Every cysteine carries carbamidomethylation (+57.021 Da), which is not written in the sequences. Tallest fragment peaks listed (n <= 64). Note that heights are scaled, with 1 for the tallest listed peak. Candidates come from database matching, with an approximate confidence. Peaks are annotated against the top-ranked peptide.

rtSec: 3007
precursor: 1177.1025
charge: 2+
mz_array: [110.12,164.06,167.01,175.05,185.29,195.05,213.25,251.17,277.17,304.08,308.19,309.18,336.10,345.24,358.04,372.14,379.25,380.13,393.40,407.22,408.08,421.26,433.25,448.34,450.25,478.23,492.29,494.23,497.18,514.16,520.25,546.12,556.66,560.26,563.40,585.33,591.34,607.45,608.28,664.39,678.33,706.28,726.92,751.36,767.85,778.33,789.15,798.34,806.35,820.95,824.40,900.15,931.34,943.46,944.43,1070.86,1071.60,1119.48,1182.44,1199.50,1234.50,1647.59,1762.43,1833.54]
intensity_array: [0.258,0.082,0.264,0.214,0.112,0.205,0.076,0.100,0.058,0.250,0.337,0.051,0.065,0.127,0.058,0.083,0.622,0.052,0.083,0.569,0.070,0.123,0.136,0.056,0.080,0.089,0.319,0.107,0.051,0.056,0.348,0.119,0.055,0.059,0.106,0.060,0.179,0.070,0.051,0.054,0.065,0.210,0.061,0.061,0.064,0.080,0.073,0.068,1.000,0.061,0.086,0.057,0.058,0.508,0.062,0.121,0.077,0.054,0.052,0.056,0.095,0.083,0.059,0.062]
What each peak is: y1+ at 175.05, y2+ at 304.08, y3+ at 433.25, y4+ at 546.12, y6+ at 806.35, y7+ at 943.46, y8+ at 1071.60, y9+ at 1234.50, y13+ at 1647.59, y13++ at 824.40, y18++ at 1070.86, b2+ at 213.25, b4+ at 407.22, b5+ at 520.25, b6+ at 591.34, b7+ at 706.28, b11+ at 1119.48, b11++ at 560.26, b2-H2O+ at 195.05, a2+ at 185.29, a4+ at 379.25, a5+ at 492.29, a6+ at 563.40, a7+ at 678.33, Imm-H at 110.12, b4+ isotope at 408.08, y7+ isotope at 944.43
Candidate: VIGHLAN[Deamidated]GNLEYKHPYLEER
P(correct): 0.99
PTMs: deamidation on N7 | Elemental formula: C106H161N29O32 | Precursor mass error: +1.8 ppm | Explained intensity: 67% | Backbone bonds with an ion: 13 of 19 | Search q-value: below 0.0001 | Precursor neutral mass: 2352.190 Da | Residues the ladder does not order: V1-I2, G3-H4, G8-E11, P15-Y16

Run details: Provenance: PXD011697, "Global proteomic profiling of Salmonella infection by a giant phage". Species of origin: Salmonella phage SPN3US. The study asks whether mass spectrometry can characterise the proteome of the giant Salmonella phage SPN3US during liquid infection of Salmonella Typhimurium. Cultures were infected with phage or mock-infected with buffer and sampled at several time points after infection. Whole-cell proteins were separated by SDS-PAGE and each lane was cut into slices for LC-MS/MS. Recorded for this sample: material: cells; medium: M9CA medium with glucose. The protein sample was treated with trypsin for digestion. Analysis was carried out on Orbitrap Fusion Lumos. Fragment masses are of low resolution, good to about 0.5 m/z.